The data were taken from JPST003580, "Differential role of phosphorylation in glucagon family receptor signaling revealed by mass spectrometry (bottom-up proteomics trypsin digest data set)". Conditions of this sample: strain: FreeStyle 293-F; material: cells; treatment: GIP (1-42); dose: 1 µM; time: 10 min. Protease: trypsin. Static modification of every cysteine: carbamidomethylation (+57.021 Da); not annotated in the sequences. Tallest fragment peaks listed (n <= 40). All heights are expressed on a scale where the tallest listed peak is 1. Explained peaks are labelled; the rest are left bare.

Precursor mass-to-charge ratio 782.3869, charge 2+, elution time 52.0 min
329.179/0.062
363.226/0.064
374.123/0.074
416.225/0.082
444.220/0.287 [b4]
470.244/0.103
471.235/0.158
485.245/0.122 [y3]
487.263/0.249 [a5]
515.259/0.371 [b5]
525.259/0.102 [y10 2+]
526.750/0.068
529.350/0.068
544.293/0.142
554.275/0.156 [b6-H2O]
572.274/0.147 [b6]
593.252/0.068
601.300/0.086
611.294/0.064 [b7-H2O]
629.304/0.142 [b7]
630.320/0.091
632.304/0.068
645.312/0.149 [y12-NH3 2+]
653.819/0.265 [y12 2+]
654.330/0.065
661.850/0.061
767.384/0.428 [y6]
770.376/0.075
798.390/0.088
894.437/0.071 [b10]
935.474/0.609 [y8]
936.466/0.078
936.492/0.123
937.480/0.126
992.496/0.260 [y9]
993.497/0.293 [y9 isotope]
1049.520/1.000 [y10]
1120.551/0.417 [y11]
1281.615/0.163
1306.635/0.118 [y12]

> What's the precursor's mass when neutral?
The neutral mass is 1562.759 Da, from (m/z − 1.00728) × 2.

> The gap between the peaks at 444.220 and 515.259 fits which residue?
Measured gap 71.039 versus residue mass 71.037: a match to alanine (A).

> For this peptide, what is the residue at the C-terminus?
Arginine [R].

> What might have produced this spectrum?
SGLWAGGPAPGQFYR, 99%

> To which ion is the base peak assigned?
m/z 1049.520 is due to y10, that is, the last 10 residues (GGPAPGQFYR), charge 1+.

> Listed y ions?
y3, y6, y8, y9, y10, y11 and y12.

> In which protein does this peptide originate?
Proteasome subunit beta type-4 (PSMB4, P28070), residues 9 to 23.